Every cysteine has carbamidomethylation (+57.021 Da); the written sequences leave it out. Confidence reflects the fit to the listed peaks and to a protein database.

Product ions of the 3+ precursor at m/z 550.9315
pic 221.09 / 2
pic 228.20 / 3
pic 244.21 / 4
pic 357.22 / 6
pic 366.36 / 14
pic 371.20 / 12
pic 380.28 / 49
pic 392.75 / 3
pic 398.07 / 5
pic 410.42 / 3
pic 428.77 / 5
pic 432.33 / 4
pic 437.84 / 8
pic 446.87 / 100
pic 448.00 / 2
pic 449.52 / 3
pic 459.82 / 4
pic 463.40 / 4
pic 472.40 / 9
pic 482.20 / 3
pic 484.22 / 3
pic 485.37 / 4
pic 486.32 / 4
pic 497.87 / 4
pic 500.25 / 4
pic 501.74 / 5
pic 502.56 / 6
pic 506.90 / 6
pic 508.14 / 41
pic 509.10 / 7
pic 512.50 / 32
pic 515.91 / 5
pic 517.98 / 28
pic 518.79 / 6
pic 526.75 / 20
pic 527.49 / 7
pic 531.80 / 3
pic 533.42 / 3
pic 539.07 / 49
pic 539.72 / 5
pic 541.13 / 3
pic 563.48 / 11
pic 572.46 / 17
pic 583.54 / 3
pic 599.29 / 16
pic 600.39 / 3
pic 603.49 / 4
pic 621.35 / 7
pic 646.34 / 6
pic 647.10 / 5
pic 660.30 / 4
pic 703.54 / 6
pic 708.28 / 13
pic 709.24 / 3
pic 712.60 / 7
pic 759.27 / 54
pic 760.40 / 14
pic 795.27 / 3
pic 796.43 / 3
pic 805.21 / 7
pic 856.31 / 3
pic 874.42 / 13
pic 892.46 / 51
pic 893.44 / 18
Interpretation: VKEELCPSSLPS(ph)PK, 0.99
Chemical formula: C68H116N17O26PS
Calculated mass: 1649.7736 Da
Precursor error: -0.5 ppm
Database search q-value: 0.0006
Assigned peaks: 446.87 y8 2+, 759.27 b6, 892.46 y8, 380.28 b6 2+, 508.14 y4, 526.75 y9 2+, 893.44 y8 isotope, 572.46 b10 2+, 599.29 b5, 760.40 b6 isotope, 708.28 y6, 563.48 b10-H2O 2+, 472.40 b8 2+, 437.84 y8-H2O 2+, 509.10 y4 isotope, 621.35 y5, 357.22 b3, 428.77 b7 2+, 244.21 y2, 486.32 b4, 795.27 y7, 856.31 b7, 709.24 y6 isotope, 600.39 b5 isotope, 228.20 b2

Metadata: Species: Arabidopsis thaliana. Sample conditions: material: guard cell protoplasts; extract: phosphopeptide enrichment (HAMMOC titania). Digestion: trypsin. Tandem mass spectra were obtained on LTQ Orbitrap. Low-resolution MS/MS; allow 0.5 m/z on fragment masses.